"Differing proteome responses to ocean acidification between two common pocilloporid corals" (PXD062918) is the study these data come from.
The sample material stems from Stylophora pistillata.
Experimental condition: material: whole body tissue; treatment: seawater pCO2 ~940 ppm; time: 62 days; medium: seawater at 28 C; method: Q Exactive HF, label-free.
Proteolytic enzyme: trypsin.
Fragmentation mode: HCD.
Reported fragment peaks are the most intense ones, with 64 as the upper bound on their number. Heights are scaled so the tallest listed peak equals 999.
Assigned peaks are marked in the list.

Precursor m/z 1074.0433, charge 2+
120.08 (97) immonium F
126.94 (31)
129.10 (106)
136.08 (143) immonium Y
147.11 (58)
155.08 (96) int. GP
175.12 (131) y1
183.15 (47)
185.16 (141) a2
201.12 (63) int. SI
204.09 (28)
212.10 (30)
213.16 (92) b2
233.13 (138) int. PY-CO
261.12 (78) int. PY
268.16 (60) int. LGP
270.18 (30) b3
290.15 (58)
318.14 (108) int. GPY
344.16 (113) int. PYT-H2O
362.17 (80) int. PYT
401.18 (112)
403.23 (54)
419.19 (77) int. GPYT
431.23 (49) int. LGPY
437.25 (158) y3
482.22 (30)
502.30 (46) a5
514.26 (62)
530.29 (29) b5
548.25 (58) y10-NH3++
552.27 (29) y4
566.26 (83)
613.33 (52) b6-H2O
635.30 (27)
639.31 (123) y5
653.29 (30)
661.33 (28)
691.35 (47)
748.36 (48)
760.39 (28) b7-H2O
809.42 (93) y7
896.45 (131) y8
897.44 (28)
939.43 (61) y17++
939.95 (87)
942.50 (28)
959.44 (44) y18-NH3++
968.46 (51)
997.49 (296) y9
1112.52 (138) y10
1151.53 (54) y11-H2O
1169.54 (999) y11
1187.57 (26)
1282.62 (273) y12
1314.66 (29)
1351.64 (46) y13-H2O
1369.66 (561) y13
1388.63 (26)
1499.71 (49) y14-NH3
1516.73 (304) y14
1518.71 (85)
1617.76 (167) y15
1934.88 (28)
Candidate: VLGPYTFSIGDTSGLSDYVR (fairly confident, 90%)
PTMs: none
Theoretical neutral mass: 2146.0582 Da
Error: +6.4 ppm
Explained intensity: 81%
Cleavages seen: 15 of 19
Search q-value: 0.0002
Source protein: E1 ubiquitin-activating enzyme (UBA1, A0A2B4S6K8)
Residues: 275-294
Organism: Stylophora pistillata
Order not fixed by the main ion series: V1-L2, P4-Y5, G14-L15, Y18-V19